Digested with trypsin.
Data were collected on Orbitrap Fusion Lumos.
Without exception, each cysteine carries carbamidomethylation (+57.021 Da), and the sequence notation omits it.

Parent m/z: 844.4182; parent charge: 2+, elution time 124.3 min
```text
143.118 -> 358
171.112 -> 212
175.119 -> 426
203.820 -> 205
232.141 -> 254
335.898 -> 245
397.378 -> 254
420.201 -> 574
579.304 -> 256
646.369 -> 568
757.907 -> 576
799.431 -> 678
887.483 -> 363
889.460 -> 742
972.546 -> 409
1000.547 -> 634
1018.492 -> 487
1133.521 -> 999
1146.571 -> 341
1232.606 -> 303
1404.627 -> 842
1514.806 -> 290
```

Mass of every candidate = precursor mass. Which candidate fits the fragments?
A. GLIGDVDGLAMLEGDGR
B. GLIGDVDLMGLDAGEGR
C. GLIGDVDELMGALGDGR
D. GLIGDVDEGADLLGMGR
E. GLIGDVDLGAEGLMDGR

D
b and y ions matched: 7 for A, 7 for B, 8 for C, 10 for D and 7 for E.

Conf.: 0.99
Ion assignments:
m/z 175.119: y1
m/z 232.141: y2
m/z 420.201: y4
m/z 646.369: y6
m/z 889.460: y9
m/z 1018.492: y10
m/z 1133.521: y11
m/z 1232.606: y12
m/z 1404.627: y14
m/z 171.112: b2
m/z 143.118: a2